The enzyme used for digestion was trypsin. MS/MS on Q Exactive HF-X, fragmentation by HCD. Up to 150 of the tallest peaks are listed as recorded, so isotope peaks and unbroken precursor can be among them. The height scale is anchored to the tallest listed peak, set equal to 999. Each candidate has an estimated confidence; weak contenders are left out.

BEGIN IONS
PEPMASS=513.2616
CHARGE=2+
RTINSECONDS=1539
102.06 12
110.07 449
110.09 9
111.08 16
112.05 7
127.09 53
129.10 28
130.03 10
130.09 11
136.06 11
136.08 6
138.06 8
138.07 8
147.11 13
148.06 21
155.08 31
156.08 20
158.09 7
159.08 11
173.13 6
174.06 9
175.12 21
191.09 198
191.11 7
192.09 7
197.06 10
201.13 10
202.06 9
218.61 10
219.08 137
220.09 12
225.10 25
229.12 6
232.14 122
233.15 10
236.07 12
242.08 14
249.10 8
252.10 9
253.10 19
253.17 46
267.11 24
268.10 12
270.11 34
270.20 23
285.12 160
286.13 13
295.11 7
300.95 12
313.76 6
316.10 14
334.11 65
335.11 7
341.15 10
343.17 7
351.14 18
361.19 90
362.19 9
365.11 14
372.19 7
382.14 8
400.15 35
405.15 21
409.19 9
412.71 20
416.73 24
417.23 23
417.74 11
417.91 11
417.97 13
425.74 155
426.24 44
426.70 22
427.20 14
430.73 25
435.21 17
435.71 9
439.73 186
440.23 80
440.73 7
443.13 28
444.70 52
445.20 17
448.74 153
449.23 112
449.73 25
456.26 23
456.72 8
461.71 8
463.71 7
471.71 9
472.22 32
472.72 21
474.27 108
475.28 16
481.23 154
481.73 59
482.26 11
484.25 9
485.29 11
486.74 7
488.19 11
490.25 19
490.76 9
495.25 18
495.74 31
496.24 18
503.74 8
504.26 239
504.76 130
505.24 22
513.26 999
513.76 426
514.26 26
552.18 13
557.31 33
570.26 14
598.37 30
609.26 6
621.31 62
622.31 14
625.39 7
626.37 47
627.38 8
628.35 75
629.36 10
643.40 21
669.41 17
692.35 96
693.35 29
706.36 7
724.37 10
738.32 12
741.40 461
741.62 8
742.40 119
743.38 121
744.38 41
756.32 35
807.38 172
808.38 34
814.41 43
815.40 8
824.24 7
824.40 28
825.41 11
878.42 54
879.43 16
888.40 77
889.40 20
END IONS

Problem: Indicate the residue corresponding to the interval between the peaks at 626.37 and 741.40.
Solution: Difference 115.03, in line with aspartate (D) (residue mass 115.03).

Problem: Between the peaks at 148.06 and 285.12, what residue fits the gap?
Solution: They sit 137.06 apart, and that matches histidine (H) (residue mass 137.06).

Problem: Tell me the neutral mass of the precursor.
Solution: M = (m/z − 1.00728) × 2 = 1024.509 Da.

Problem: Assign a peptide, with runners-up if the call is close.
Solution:
- LRGEGLDHE | confident

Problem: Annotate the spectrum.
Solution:
102.06,immonium E
110.07,immonium H
111.08,immonium H iso1
148.06,y1
253.17,b2-NH3
267.11,y2-H2O
270.20,b2
285.12,y2
286.13,y2 iso1
341.15,y6-H2O^2
343.17,RGE internal
382.14,y3-H2O
400.15,y3
430.73,b8-H2O^2
439.73,b8^2
440.23,b8^2 iso1
456.26,b4
456.72,y8^2
504.26,parent-H2O^2
504.76,parent-H2O^2 iso1
513.26,parent^2
513.76,parent^2 iso1
514.26,parent^2 iso2
570.26,y5
598.37,a6
626.37,b6
627.38,b6 iso1
724.37,b7-NH3
738.32,y7-H2O
741.40,b7
742.40,b7 iso1
756.32,y7
Likely also present: M(+15.99)ADAM(+15.99)IEGR (2+, m/z 513.23): y1 175.12, b2 219.08, y2 232.14, b3 334.11, y3 361.19, b4 405.15, y4 474.27, y5 621.31, y6 692.35, y7 807.38, y8 878.42